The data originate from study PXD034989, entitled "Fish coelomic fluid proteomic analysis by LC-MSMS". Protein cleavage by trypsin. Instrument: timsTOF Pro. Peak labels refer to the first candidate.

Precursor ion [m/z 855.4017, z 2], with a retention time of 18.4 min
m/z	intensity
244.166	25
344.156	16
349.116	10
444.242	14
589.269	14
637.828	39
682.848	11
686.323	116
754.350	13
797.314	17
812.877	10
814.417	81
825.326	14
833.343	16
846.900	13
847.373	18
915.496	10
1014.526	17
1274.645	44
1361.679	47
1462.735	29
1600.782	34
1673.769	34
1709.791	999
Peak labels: {"244.166": "y2 +PK", "589.269": "y5 +GQC(cam)", "686.323": "y6 +P", "814.417": "y7 +K", "1014.526": "y9 +TV", "1274.645": "y11 +PY", "637.828": "y11 2+", "1361.679": "y12 +S", "1462.735": "y13 +T", "349.116": "b3 +SC(cam)T", "797.314": "b7", "1709.791": "precursor"}
Ranked matches:
1. SC(cam)TSPYTVKPGQC(cam)PK (0.99)
Modifications: carbamidomethylation on C2 and carbamidomethylation on C13 | Calculated monoisotopic mass: 1708.7913 Da | Matched intensity: 88% | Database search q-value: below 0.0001 | Precursor neutral mass: 1708.789 Da | Order not fixed by the main ion series: S1-C2, P5-Y6, G11-C13, P14-K15